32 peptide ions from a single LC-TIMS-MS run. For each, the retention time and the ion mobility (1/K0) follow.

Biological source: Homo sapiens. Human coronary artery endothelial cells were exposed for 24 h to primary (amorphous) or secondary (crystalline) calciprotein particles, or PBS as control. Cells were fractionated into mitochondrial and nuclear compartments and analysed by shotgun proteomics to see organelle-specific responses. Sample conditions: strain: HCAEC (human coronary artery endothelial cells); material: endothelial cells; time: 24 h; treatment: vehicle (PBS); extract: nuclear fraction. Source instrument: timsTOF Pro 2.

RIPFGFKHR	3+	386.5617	10.2	0.768
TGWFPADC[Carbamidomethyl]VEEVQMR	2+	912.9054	40.9	1.093
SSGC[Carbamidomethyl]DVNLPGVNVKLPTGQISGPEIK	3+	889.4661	41.6	0.978
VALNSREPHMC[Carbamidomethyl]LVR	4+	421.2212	17.7	0.791
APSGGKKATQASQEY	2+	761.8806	7.5	1.023
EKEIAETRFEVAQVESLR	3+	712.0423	28.0	0.901
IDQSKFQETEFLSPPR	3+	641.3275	30.3	0.842
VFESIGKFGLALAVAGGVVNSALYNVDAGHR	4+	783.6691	52.0	1.044
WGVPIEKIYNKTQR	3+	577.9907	25.1	0.839
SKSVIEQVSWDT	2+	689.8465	29.3	0.956
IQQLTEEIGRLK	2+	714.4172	25.3	1.026
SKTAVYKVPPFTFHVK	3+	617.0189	25.5	0.914
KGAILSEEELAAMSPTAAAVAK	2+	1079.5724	36.7	1.242
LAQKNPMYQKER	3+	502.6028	7.9	0.835
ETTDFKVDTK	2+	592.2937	11.3	0.897
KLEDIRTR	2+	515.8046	8.0	0.866
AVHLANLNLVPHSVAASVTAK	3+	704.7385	33.0	0.986
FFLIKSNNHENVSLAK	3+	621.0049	24.0	0.894
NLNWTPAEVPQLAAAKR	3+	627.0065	34.9	0.898
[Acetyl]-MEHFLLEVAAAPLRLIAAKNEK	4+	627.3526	53.4	0.888
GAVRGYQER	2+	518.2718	7.3	0.880
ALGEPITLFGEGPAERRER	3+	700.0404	30.6	0.934
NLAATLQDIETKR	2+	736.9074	27.8	1.059
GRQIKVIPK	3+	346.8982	8.3	0.722
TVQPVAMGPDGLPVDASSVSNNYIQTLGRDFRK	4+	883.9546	45.3	1.053
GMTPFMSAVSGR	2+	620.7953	30.1	0.918
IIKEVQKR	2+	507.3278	7.1	0.877
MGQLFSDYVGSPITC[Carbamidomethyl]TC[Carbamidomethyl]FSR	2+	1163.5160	44.9	1.257
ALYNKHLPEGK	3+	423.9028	9.2	0.766
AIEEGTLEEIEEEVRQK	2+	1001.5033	37.3	1.247
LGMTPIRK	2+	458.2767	11.1	0.808
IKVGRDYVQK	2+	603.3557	9.0	0.929